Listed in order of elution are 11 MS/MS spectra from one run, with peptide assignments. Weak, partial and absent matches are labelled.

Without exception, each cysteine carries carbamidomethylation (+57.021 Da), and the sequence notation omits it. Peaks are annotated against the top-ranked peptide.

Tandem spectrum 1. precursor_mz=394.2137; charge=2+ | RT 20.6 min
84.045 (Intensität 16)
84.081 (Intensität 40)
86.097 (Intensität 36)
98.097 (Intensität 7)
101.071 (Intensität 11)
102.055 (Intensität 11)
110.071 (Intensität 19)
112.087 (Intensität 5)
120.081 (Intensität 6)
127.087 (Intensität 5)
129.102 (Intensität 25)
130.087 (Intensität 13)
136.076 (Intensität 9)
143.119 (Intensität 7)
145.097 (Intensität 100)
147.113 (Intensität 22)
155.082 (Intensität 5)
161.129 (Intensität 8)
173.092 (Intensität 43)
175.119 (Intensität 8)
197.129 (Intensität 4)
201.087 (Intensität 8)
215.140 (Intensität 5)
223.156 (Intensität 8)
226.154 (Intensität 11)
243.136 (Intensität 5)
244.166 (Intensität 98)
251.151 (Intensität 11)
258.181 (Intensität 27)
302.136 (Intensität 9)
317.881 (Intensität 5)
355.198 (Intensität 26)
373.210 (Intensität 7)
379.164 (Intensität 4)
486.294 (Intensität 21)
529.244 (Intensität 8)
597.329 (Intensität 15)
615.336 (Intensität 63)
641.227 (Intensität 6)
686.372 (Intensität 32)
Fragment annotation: 147.113 -> y1 +K; 244.166 -> y2 +P; 373.210 -> y3 +E; 486.294 -> y4 +I; 615.336 -> y5 +E; 686.372 -> y6 +A; 173.092 -> b2 +TA; 302.136 -> b3 +E; 129.102 -> y1-H2O; 130.087 -> y1-NH3; 226.154 -> y2-H2O; 355.198 -> y3-H2O; 597.329 -> y5-H2O; 155.082 -> b2-H2O; 145.097 -> a2; 201.087 -> internal-AE; 215.140 -> internal-EI-CO; 243.136 -> internal-EI; 84.045 -> imm E-H2O; 84.081 -> imm K-NH3; 86.097 -> imm L/I; 102.055 -> imm E
Possible sequences: {"TAEIEPK": "secure"}
Precursor error: +0.7 ppm | Share of listed intensity explained: 79%

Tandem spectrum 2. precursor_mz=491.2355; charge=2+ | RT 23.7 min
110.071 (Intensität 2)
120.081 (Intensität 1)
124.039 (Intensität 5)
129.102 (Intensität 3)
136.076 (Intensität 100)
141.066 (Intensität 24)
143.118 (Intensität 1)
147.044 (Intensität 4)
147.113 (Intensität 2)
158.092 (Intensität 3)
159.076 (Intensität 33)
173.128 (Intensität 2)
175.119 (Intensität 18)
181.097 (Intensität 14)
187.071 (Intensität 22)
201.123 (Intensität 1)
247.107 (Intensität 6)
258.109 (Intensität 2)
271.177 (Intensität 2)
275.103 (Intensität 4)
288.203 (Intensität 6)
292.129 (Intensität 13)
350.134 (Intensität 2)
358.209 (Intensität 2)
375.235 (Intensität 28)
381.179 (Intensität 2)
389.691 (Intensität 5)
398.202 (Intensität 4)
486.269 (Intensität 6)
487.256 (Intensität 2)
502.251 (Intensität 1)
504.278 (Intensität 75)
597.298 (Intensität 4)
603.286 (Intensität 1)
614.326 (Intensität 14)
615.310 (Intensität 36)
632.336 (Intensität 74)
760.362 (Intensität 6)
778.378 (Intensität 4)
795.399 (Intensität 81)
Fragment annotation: 175.119 -> y1 +R; 288.203 -> y2 +L; 375.235 -> y3 +S; 504.278 -> y4 +E; 632.336 -> y5 +Q; 795.399 -> y6 +Y; 398.202 -> y6²⁺; 187.071 -> b2 +GE; 350.134 -> b3 +Y; 158.092 -> y1-NH3; 271.177 -> y2-NH3; 358.209 -> y3-NH3; 486.269 -> y4-H2O; 487.256 -> y4-NH3; 614.326 -> y5-H2O; 615.310 -> y5-NH3; 778.378 -> y6-NH3; 389.691 -> y6-NH3²⁺; 159.076 -> a2; 173.128 -> internal-SL-CO; 201.123 -> internal-SL; 258.109 -> internal-QE; 292.129 -> internal-YQ; 136.076 -> imm Y
Possible sequences: {"GEYQESLR": "secure"}
Precursor error: +0.1 ppm | Share of listed intensity explained: 87%

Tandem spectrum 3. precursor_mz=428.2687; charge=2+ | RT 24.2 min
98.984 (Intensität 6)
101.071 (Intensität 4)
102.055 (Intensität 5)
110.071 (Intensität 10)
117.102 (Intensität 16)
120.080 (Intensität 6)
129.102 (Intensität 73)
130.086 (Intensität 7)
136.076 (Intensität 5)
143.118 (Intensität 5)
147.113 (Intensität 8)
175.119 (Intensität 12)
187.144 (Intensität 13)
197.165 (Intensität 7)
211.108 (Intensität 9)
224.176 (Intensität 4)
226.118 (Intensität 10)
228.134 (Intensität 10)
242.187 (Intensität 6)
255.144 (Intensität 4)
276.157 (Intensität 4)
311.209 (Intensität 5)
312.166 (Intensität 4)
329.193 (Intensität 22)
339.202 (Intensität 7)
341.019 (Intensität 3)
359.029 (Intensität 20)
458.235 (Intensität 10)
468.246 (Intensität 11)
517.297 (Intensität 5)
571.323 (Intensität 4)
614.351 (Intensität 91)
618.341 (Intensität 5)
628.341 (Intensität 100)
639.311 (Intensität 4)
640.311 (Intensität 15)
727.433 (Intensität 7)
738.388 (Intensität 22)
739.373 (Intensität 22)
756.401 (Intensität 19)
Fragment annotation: 147.113 -> y1 +K; 276.157 -> y2 +E; 614.351 -> y5 +LPQ; 727.433 -> y6 +L; 242.187 -> b2 +KL; 129.102 -> y1-H2O; 130.086 -> y1-NH3; 224.176 -> b2-H2O; 339.202 -> internal-LPQ; 468.246 -> internal-LPQE; 101.071 -> imm Q; 102.055 -> imm E
Possible sequences: {"KLLPQEK": "probable"}
Precursor error: +0.3 ppm | Share of listed intensity explained: 38%
Probably mixed in: VQGLEGPR (2+), giving 175.119 -> y1; 228.134 -> b2; 329.193 -> y3; 458.235 -> y4; 571.323 -> y5; 628.341 -> y6; 756.401 -> y7

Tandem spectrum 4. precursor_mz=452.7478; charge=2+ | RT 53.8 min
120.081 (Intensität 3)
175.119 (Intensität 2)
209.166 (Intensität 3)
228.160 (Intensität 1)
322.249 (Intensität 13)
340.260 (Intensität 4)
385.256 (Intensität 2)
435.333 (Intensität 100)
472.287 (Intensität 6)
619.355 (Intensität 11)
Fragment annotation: 175.119 -> y1 +R; 385.256 -> y3 +PI; 472.287 -> y4 +S; 619.355 -> y5 +F; 120.081 -> imm F
Possible sequences: {"GDIFSPIR": "secure"}
Precursor error: -0.4 ppm | Share of listed intensity explained: 16%

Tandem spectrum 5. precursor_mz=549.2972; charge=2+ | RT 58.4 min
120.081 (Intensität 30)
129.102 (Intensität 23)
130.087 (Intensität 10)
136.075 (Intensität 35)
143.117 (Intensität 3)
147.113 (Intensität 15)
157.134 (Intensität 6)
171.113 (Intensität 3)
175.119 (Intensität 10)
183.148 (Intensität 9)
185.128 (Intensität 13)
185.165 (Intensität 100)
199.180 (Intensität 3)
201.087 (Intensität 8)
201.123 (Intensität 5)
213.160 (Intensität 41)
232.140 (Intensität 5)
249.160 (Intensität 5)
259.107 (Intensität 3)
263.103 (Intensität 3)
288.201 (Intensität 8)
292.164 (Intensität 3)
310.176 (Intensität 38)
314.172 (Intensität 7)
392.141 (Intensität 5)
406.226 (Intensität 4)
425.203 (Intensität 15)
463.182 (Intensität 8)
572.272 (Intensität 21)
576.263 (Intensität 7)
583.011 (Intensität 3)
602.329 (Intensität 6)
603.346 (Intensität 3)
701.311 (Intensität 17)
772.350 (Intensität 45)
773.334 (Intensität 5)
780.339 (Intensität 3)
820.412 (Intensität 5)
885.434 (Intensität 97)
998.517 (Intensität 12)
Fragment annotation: 147.113 -> y1 +K; 310.176 -> y2 +Y; 425.203 -> y3 +D; 572.272 -> y4 +F; 701.311 -> y5 +E; 772.350 -> y6 +A; 885.434 -> y7 +L; 998.517 -> y8 +I; 213.160 -> b2 +VI; 129.102 -> y1-H2O; 130.087 -> y1-NH3; 292.164 -> y2-H2O; 185.165 -> a2; 157.134 -> internal-LA-CO; 185.128 -> internal-LA; 201.087 -> internal-AE; 263.103 -> internal-FD; 314.172 -> internal-LAE; 463.182 -> internal-AEFD; 120.081 -> imm F; 136.075 -> imm Y
Possible sequences: {"VILAEFDYK": "secure"}
Precursor error: -0.6 ppm | Share of listed intensity explained: 85%

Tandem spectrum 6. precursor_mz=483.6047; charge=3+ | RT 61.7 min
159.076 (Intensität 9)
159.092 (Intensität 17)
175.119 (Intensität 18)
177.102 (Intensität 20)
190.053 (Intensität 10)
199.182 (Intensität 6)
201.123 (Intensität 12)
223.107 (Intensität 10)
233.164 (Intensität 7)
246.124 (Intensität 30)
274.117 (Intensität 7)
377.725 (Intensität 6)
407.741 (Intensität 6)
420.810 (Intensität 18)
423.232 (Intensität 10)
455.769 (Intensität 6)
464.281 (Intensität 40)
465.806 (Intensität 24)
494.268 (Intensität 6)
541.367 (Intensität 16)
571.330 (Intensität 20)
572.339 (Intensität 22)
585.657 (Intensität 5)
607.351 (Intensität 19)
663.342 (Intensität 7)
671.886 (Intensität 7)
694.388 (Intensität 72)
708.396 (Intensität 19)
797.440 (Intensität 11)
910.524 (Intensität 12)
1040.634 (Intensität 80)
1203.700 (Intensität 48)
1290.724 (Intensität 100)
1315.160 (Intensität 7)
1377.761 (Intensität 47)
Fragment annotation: 175.119 -> y1 +R; 407.741 -> y6²⁺; 464.281 -> y7²⁺ +L; 1040.634 -> y8 +I; 1203.700 -> y9 +Y; 1290.724 -> y10 +S; 1377.761 -> y11 +S; 159.076 -> b2 +AS; 797.440 -> y6-NH3; 910.524 -> y7-NH3; 455.769 -> y7-NH3²⁺; 201.123 -> internal-LS; 246.124 -> internal-SW-CO; 274.117 -> internal-SW; 159.092 -> imm W
Possible sequences: {"ASSYILSWRPLR": "secure"}
Precursor error: -0.9 ppm | Share of listed intensity explained: 59%

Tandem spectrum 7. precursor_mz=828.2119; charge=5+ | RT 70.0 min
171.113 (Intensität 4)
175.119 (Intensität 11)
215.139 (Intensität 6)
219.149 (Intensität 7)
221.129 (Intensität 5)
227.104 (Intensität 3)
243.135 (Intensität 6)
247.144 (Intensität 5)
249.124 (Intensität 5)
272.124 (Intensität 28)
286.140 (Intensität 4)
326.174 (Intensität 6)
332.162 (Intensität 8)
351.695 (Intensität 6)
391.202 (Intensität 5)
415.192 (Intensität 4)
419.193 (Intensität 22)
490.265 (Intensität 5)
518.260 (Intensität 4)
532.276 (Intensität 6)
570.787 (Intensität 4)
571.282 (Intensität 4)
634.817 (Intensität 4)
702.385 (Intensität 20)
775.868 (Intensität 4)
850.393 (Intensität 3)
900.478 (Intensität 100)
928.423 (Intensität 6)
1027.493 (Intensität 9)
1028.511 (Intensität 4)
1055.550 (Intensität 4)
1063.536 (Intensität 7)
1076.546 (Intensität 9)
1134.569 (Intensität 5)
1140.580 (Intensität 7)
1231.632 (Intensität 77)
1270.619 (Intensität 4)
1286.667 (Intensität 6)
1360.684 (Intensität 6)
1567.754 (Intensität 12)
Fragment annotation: 175.119 -> y1 +R; 702.385 -> y6; 351.695 -> y6²⁺; 900.478 -> y8 +PT; 1063.536 -> y9 +Y; 532.276 -> y9²⁺; 1134.569 -> y10 +A; 1231.632 -> y11 +P; 1360.684 -> y12 +E; 272.124 -> b3 +GDV; 419.193 -> b4 +F; 518.260 -> b5 +V; 490.265 -> a5; 215.139 -> internal-IT; 219.149 -> internal-VF-CO; 221.129 -> internal-TF-CO; 227.104 -> internal-EP; 243.135 -> internal-LE; 247.144 -> internal-VF; 249.124 -> internal-TF; 332.162 -> internal-PAY
Possible sequences: {"GDVFVPMESRPDVVLQGNQM(+15.99)SITFLEPAYPTPGHVHR": "uncertain", "GDVFVPM(+15.99)ESRPDVVLQGNQMSITFLEPAYPTPGHVHR": "uncertain"}
Same sequence; the site is what is uncertain.

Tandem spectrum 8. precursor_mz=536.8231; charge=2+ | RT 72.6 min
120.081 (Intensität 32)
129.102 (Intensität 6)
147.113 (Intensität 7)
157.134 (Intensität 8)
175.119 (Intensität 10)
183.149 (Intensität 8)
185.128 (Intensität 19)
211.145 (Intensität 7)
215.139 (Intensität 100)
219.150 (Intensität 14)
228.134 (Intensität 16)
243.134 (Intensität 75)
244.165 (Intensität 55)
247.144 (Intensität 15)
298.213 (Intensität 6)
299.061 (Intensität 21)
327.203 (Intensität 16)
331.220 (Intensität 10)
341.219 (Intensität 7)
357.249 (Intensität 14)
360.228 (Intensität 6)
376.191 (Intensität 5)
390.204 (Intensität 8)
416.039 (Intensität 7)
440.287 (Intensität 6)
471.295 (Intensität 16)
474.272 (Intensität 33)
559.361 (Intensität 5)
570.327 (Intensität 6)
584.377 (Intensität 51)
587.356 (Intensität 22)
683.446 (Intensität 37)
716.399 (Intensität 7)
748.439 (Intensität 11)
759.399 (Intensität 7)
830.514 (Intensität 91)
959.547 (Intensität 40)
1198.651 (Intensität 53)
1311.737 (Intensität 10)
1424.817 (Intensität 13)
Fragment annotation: 147.113 -> y1 +K; 244.165 -> y2 +P; 357.249 -> y3 +L; 471.295 -> y4 +N; 584.377 -> y5 +L; 683.446 -> y6 +V; 830.514 -> y7 +F; 243.134 -> b2 +IE; 390.204 -> b3 +F; 716.399 -> b6 +VLN; 129.102 -> y1-H2O; 215.139 -> a2; 183.149 -> internal-LP-CO; 211.145 -> internal-LP; 219.150 -> internal-FV-CO; 228.134 -> internal-LN; 247.144 -> internal-FV; 327.203 -> internal-VLN; 341.219 -> internal-LNL; 360.228 -> internal-FVL; 440.287 -> internal-VLNL; 474.272 -> internal-FVLN; 120.081 -> imm F
Possible sequences: {"IEFVLNLPK": "secure"}
Precursor error: -1.1 ppm | Share of listed intensity explained: 71%

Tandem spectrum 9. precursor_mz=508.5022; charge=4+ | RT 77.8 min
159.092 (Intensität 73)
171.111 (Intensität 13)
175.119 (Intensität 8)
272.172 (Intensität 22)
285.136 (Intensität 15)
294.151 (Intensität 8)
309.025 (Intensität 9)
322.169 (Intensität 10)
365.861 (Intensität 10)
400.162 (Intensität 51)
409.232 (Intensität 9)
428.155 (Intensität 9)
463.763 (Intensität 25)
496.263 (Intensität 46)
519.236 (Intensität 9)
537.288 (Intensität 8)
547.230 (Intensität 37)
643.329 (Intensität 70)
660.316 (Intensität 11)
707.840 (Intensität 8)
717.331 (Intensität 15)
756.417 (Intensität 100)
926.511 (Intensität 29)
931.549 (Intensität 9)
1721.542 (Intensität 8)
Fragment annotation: 175.119 -> y1 +R; 272.172 -> y2 +P; 409.232 -> y3 +H; 496.263 -> y4 +S; 643.329 -> y5 +F; 322.169 -> y5²⁺; 756.417 -> y6 +L; 926.511 -> y8 +GI; 463.763 -> y8²⁺; 285.136 -> b2 +FH; 400.162 -> b3 +D; 547.230 -> b4 +F; 660.316 -> b5 +L; 717.331 -> b6 +G; 519.236 -> a4; 171.111 -> internal-LG; 159.092 -> imm W
Possible sequences: {"FHDFLGDSWGILFSHPR": "secure"}
Precursor error: -0.1 ppm | Share of listed intensity explained: 89%

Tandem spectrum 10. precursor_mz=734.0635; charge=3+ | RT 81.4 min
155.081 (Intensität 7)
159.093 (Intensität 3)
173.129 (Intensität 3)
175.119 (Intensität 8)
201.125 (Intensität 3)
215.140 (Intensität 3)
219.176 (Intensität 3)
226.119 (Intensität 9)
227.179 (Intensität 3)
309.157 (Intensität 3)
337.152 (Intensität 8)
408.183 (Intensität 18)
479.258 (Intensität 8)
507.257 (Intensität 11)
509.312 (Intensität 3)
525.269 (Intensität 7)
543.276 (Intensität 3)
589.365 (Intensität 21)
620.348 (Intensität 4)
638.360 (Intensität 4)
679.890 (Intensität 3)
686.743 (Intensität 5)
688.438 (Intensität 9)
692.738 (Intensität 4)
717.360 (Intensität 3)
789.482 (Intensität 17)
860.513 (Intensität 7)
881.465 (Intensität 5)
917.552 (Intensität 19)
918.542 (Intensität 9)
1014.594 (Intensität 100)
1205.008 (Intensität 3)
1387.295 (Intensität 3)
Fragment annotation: 175.119 -> y1 +R; 589.365 -> y5; 688.438 -> y6 +V; 789.482 -> y7 +T; 860.513 -> y8 +A; 917.552 -> y9 +G; 1014.594 -> y10 +P; 525.269 -> b6; 638.360 -> b7 +I; 881.465 -> b9 +WG; 337.152 -> b4-H2O; 408.183 -> b5-H2O; 507.257 -> b6-H2O; 620.348 -> b7-H2O; 155.081 -> internal-PG; 173.129 -> internal-TV-CO; 201.125 -> internal-TV; 215.140 -> internal-TL; 226.119 -> internal-PAG; 509.312 -> internal-PAGAVI; 159.093 -> imm W
Possible sequences: {"EPAGAVIWGFGTPGATVTVTLR": "probable"}
Precursor error: -0.1 ppm | Share of listed intensity explained: 84%

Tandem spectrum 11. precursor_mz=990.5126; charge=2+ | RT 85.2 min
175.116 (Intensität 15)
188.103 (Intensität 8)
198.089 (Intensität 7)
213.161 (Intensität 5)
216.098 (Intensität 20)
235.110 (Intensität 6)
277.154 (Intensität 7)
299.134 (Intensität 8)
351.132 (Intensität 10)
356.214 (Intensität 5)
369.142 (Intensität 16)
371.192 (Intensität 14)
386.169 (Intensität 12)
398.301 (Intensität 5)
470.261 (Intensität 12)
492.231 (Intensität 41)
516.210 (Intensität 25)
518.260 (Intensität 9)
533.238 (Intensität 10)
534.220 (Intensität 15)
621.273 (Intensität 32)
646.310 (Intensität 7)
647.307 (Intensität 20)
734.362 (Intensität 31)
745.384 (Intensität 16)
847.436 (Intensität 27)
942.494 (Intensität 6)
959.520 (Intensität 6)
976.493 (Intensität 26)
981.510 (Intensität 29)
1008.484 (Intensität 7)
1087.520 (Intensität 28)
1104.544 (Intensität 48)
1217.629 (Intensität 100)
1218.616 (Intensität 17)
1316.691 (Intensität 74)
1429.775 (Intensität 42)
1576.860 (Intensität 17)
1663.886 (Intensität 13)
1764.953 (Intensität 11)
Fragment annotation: 492.231 -> y4; 621.273 -> y5 +E; 734.362 -> y6 +L; 847.436 -> y7 +I; 976.493 -> y8 +E; 1104.544 -> y9 +Q; 1217.629 -> y10 +L; 1316.691 -> y11 +V; 1429.775 -> y12 +L; 1576.860 -> y13 +F; 1663.886 -> y14 +S; 1764.953 -> y15 +T; 216.098 -> b2 +QS; 1087.520 -> y9-NH3; 198.089 -> b2-H2O; 299.134 -> b3-H2O; 386.169 -> b4-H2O; 533.238 -> b5-H2O; 534.220 -> b5-NH3; 646.310 -> b6-H2O; 647.307 -> b6-NH3; 745.384 -> b7-H2O; 188.103 -> a2; 981.510 -> precursor-H2O²⁺; 213.161 -> internal-LV; 235.110 -> internal-SF; 371.192 -> internal-LQE; 470.261 -> internal-VLQE
Possible sequences: {"QSTSFLVLQEILESEEK": "secure"}
Precursor error: +0.4 ppm | Share of listed intensity explained: 84%

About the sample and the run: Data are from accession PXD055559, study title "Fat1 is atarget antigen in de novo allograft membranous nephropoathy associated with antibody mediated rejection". Sample organism: Homo sapiens. Recorded for this sample: material: kidney allograft glomeruli (laser-microdissected, FFPE). The proteins underwent trypsin digestion. Analysis was carried out on Q Exactive.